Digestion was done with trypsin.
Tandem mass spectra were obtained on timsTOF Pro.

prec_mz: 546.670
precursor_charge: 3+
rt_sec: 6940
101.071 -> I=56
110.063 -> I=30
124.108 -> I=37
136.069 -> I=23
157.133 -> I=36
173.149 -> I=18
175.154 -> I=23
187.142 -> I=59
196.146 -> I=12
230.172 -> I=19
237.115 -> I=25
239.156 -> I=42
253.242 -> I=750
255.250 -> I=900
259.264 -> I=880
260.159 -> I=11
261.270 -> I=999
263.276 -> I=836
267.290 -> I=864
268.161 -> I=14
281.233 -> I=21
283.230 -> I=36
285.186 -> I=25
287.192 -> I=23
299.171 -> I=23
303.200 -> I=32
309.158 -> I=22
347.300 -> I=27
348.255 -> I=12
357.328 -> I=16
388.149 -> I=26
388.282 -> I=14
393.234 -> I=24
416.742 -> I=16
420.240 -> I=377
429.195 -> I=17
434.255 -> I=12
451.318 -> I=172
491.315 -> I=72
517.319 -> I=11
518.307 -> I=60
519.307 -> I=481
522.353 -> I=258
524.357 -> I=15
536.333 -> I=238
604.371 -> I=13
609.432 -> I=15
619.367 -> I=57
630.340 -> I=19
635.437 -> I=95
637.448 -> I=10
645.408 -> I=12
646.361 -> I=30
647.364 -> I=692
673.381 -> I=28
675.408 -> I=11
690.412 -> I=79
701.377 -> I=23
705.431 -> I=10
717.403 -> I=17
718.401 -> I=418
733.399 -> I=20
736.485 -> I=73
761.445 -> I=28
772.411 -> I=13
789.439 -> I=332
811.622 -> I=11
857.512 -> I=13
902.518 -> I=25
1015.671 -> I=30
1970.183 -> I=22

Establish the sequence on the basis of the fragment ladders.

Precursor: m/z 546.670; charge: 3+; neutral mass: 1636.988 Da.

y series from the C-terminal end, starting value H2O + H+ (19.018):
y1 451.318: +432.300 = K(+304.21)
y2 522.353: +71.035 = A
y3 635.437: +113.084 = L/I
y4 736.485: +101.048 = T
Delta mass, final y ion to intact peptide (MH+): 901.51 = an unread stretch

We read the b series from the N-terminus, starting from a proton (1.007):
b1 420.240: +419.233 = D with the terminal +304.21
b2 519.307: +99.067 = V
b3 647.364: +128.057 = Q
b4 718.401: +71.037 = A
b5 789.439: +71.038 = A
b6 902.518: +113.079 = L/I

Matched peptide: (tmtpro)-DVQAALTLAK(tmtpro). Calculated mass: 1637.001 Da. The ladders do not distinguish L from I.

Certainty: 99%
Labelled peaks: 451.318 y1 +K(tmtpro), 522.353 y2 +A, 635.437 y3 +L, 736.485 y4 +T, 420.240 b1 +(tmtpro)-D, 519.307 b2 +V, 647.364 b3 +Q, 718.401 b4 +A, 789.439 b5 +A, 902.518 b6 +L, 630.340 b3-NH3, 701.377 b4-NH3, 772.411 b5-NH3, 491.315 a2, 619.367 a3, 761.445 a5, 299.171 int(VQA), 101.071 imm(Q)